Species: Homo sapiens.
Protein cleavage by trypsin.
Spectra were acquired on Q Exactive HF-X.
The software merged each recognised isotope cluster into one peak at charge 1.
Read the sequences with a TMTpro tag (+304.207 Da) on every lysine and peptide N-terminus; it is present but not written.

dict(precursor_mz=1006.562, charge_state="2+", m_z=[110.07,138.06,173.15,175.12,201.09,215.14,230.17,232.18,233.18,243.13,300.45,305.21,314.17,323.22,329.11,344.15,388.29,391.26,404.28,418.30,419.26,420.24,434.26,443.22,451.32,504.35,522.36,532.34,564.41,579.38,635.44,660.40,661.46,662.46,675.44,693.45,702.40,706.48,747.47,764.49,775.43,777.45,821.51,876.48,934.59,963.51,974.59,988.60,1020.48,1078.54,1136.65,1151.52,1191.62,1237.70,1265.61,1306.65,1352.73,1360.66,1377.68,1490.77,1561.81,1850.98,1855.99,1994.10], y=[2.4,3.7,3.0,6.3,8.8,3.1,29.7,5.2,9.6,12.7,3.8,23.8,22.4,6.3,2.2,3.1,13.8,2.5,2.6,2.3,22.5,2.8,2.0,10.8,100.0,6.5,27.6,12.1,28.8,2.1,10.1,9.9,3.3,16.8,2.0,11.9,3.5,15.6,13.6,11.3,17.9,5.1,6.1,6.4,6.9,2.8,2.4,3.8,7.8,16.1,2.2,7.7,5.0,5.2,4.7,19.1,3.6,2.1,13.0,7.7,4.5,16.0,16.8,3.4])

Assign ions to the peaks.
451.32 is y1 +K, 522.36 is y2 +A, 635.44 is y3 +I, 706.48 is y4 +A, 821.51 is y5 +D, 934.59 is y6 +L, 1136.65 is y8 +SD, 1237.70 is y9 +T, 1352.73 is y10 +D, 419.26 is b1 +N, 532.34 is b2 +I, 660.40 is b3 +Q, 775.43 is b4 +D, 876.48 is b5 +T, 963.51 is b6 +S, 1078.54 is b7 +D, 1191.62 is b8 +L, 1306.65 is b9 +D, 1377.68 is b10 +A, 1490.77 is b11 +I, 1561.81 is b12 +A, 1360.66 is b10-NH3, 391.26 is a1, 504.35 is a2, 344.15 is int(DLD), 305.21 is whole tag

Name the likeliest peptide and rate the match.
1) NIQDTSDLDAIAK, probability 0.99

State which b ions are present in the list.
b1, b2, b3, b4, b5, b6, b7, b8, b9, b10, b11 and b12.

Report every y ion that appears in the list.
y1, y2, y3, y4, y5, y6, y8, y9 and y10.

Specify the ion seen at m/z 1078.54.
m/z 1078.54: b7, the first 7 residues (NIQDTSD), charge 1+.